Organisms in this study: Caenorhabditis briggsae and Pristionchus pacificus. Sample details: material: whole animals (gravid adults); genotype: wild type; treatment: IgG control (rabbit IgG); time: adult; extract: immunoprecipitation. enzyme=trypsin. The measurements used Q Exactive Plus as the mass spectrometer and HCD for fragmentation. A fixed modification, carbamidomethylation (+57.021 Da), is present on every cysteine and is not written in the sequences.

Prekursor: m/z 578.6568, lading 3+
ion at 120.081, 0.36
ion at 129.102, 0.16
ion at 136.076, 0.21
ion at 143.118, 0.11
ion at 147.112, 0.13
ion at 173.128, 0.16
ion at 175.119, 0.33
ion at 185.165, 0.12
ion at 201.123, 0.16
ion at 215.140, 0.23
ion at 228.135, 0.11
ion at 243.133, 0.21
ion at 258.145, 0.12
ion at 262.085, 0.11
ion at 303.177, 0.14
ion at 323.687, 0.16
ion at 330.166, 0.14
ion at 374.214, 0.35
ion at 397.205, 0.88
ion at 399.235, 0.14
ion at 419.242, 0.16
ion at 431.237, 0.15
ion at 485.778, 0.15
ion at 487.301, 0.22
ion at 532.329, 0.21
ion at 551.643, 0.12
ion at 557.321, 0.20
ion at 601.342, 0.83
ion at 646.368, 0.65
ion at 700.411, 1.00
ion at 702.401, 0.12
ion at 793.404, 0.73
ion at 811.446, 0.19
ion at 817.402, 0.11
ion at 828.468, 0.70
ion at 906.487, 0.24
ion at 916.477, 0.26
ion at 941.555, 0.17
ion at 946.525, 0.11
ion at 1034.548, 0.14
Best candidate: RVYINM[Oxidation]LQVNLAQR [99%]
Modifications: oxidation on M6
Formula: C75H128N24O21S
Calculated monoisotopic mass: 1732.9407 Da
Error: +4.6 ppm
Intensity explained: 72%
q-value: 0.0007
Neutral mass: 1732.949 Da
Order taken from the database: R1-Y3
Assignments:
  175.12 y1
  303.18 y2
  374.21 y3
  487.30 y4
  601.34 y5
  700.41 y6
  828.47 y7
  941.56 y8
  419.24 b3
  532.33 b4
  646.37 b5
  323.69 b5++
  793.40 b6
  397.21 b6++
  906.49 b7
  1034.55 b8
  811.45 y7-NH3
  557.32 p-CH4SO+++
  228.14 internal-IN
  262.09 internal-NM[Oxidation]
  136.08 immonium Y